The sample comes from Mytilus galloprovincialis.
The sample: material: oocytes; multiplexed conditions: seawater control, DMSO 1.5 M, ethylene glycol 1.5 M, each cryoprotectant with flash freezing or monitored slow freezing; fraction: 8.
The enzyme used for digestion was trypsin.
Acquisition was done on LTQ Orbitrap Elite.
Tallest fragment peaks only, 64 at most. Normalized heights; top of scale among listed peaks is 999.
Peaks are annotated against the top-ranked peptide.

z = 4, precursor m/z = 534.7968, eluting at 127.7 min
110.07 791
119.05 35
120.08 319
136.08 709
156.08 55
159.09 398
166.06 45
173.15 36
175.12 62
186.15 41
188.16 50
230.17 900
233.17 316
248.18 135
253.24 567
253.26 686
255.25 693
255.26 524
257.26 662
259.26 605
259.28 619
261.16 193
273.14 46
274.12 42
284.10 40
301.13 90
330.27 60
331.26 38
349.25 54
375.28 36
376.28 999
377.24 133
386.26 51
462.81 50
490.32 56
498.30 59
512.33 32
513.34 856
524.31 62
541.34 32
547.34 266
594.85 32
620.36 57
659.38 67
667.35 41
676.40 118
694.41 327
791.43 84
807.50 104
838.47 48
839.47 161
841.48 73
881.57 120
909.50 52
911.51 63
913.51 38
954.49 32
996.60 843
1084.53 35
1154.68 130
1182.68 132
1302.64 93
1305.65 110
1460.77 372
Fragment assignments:
376.28 → y1
513.34 → y2
676.40 → y3
791.43 → y4
954.49 → y5
377.24 → b1
524.31 → b2
881.57 → b3
996.60 → b4
1182.68 → b5
1460.77 → b7
659.38 → y3-NH3
349.25 → a1
1154.68 → a5
273.14 → YH-CO internal
301.13 → YH internal
620.36 → FK(tmt)D internal
110.07 → H immonium
120.08 → F immonium
136.08 → Y immonium
159.09 → W immonium
230.17 → whole tag
Hits:
#1 (tmt)-FFK(tmt)DWYDYHK(tmt) (99%)
Modified residues: a TMT 6/10/11-plex tag on the N-terminus, a TMT 6/10/11-plex tag on K3 and a TMT 6/10/11-plex tag on K10; Calculated monoisotopic mass: 2135.1449 Da; Precursor mass error: +6.2 ppm; Backbone bonds with an ion: 9 of 9; Order taken from the database: none